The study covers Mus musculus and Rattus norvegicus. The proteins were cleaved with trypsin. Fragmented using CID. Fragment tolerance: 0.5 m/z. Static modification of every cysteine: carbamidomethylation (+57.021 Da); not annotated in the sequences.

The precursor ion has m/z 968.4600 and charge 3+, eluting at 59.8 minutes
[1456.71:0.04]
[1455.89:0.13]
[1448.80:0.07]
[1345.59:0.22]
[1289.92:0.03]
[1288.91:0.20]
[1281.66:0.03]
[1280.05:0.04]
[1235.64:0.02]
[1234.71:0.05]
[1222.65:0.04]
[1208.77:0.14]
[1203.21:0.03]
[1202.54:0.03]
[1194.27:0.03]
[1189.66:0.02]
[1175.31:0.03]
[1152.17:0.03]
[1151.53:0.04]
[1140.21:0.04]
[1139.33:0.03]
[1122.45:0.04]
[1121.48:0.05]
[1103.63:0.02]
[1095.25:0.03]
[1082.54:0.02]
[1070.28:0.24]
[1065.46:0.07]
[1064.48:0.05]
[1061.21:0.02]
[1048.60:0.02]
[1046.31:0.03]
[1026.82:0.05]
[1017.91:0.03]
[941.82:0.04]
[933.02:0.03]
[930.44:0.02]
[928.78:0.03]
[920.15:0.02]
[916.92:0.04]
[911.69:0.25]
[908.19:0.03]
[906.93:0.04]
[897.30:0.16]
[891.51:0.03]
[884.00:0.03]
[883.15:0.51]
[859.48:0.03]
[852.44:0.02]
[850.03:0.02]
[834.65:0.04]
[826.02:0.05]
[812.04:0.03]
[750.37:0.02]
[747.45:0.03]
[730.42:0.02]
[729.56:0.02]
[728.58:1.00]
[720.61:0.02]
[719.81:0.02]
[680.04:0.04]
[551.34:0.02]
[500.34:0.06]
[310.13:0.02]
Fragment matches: y4 (500.34), y12++ (728.58), b6-H2O (747.45), b7 (852.44), y15++ (883.15), y23+++ (897.30), y16++ (911.69), y18++ (1026.82), y19++ (1070.28), b9 (1082.54), y21++ (1208.77), y22++ (1288.91), y23++ (1345.59), b13 (1448.80), y12 (1455.89), y12 iso1 (1456.71)
Rank 1: TIICNYSETGPPDPPYSFHQVPIDR
Reliability: 99%
Next best: none found
Modifications: only the fixed ones
Monoisotopic mass: 2902.3596 Da
Mass error: -0.5 ppm
Intensity explained: 68%
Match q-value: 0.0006
Source protein: Potassium voltage-gated channel subfamily KQT member 3 (Kcnq3, Q8K3F6)
Location: 683-707
Protein's organism: Mus musculus